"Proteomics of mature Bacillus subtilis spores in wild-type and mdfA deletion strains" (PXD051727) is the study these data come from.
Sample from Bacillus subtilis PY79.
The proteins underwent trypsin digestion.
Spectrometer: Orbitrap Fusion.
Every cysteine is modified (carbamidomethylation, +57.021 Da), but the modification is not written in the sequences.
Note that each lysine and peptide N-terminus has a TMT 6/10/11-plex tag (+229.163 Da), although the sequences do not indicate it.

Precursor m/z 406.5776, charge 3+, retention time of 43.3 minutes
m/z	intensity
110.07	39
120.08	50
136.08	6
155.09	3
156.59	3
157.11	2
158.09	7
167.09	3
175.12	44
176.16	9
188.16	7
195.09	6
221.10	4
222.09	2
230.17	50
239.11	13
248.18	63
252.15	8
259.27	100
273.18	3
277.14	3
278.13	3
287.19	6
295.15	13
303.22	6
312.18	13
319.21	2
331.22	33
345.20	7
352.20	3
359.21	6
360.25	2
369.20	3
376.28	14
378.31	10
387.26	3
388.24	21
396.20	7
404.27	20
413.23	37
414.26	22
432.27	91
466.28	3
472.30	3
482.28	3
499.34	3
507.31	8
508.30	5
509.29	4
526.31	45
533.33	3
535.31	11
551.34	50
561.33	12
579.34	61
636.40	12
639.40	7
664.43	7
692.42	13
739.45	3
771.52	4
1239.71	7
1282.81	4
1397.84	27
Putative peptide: TTFILTHR
ID confidence: 0.99
Formula: C53[13C]4H93N14[15N]O14
Theoretical neutral mass: 1216.7131 Da
Error: -1.7 ppm
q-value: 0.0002
Organism: Bacillus subtilis
Measured neutral mass: 1216.711 Da
Order not shown by the fragments: none
Peak identities:
110.07	39	imm H
120.08	50	imm F
136.08	6	none
155.09	3	none
156.59	3	y2^2+
157.11	2	y1-18
158.09	7	y1-17
167.09	3	none
175.12	44	y1
176.16	9	none
188.16	7	none
195.09	6	none
221.10	4	TH-18 internal
222.09	2	none
230.17	50	cleaved tag
239.11	13	TH internal
248.18	63	none
252.15	8	none
259.27	100	none
273.18	3	none
277.14	3	none
278.13	3	none
287.19	6	none
295.15	13	y2-17
303.22	6	a1
312.18	13	y2
319.21	2	none
331.22	33	b1
345.20	7	none
352.20	3	LTH internal
359.21	6	none
360.25	2	none
369.20	3	none
376.28	14	none
378.31	10	none
387.26	3	none
388.24	21	none
396.20	7	y3-17
404.27	20	a2
413.23	37	y3
414.26	22	b2-18
432.27	91	b2
466.28	3	none
472.30	3	none
482.28	3	none
499.34	3	none
507.31	8	none
508.30	5	y4-18
509.29	4	y4-17
526.31	45	y4
533.33	3	none
535.31	11	none
551.34	50	a3
561.33	12	b3-18
579.34	61	b3
636.40	12	none
639.40	7	y5
664.43	7	a4
692.42	13	b4
739.45	3	none
771.52	4	none
1239.71	7	none
1282.81	4	none
1397.84	27	none